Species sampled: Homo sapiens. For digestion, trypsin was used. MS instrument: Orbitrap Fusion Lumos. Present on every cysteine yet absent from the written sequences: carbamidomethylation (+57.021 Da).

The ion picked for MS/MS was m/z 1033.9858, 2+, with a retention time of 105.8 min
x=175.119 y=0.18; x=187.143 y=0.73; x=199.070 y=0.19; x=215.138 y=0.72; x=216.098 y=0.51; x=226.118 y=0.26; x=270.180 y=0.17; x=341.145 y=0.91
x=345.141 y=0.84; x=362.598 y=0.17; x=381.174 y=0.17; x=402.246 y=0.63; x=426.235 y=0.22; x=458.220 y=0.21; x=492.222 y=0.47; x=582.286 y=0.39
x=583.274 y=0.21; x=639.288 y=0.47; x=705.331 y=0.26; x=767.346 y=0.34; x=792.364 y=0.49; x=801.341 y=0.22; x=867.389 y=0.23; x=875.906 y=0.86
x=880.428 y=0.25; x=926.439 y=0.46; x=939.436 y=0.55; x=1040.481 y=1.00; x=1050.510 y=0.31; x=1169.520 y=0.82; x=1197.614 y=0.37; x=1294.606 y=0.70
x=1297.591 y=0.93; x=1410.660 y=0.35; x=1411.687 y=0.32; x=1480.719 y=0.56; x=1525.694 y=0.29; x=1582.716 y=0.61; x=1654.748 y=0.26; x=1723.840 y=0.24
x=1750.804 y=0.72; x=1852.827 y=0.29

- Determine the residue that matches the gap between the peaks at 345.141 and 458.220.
  The separation is 113.079, consistent with leucine or isoleucine (L/I) at residue mass 113.084.

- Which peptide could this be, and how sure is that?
  SQELESVDEGLLQFCANK 99%

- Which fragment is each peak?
  199.070 [b2-NH3] | 216.098 [b2] | 345.141 [b3] | 458.220 [b4] | 492.222 [y4] | 639.288 [y5] | 767.346 [y6] | 880.428 [y7] | 926.439 [y16^2] | 1169.520 [b11-H2O] | 1294.606 [y11] | 1410.660 [b13-H2O] | 1480.719 [y13]
Further peaks fit a co-eluting peptide: TLTPAGDLQETFSGMDQVR (2+, m/z 1033.50): 175.119 [y1] | 215.138 [b2] | 402.246 [y3] | 705.331 [y6] | 792.364 [y7] | 939.436 [y8] | 1040.481 [y9] | 1525.694 [y13] | 1582.716 [y14] | 1750.804 [y16]